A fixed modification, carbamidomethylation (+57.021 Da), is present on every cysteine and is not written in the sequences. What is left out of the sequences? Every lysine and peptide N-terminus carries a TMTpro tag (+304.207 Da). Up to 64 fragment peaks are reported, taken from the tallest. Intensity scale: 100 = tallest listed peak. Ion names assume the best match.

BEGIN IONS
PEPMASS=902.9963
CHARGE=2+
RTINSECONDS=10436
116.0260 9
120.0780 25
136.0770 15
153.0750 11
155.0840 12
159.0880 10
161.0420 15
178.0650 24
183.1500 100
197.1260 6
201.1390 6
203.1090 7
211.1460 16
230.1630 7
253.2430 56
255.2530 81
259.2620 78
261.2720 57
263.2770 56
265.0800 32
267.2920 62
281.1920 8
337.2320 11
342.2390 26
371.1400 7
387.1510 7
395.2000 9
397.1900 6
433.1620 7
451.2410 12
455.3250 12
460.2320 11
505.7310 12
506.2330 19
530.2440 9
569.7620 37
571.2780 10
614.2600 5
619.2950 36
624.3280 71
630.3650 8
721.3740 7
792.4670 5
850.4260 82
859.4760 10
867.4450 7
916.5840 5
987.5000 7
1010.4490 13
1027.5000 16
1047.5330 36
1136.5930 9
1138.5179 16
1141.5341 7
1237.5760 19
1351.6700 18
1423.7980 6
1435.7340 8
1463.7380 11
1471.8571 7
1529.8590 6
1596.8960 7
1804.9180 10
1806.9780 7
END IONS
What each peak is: 342.2390: y3 | 455.3250: y4 | 624.3280: b3 | 721.3740: b4 | 850.4260: b5 | 1010.4490: b6 | 1138.5179: b7 | 1237.5760: b8 | 1463.7380: b10 | 614.2600: int(PECQV) | 120.0780: imm. F
Candidate: FGDPECQVILPLL
Reliability: 0.99
Chemical formula: C77[13C]7H134N16[15N]2O23S | Calculated mass: 1803.9765 Da | Share of listed intensity explained: 22% | Cleavages seen: 8 of 12 | Source protein: Trifunctional purine biosynthetic protein adenosine-3 (Gart, G3GT56) | Location: 293-305 | Taxon: Cricetulus griseus | Neutral mass: 1803.978 Da | Cleavage: one end was not made by the enzyme

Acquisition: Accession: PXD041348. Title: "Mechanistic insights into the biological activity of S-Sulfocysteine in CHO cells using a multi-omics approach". Species: Cricetulus griseus. Cleaved with trypsin. Spectra from timsTOF Pro.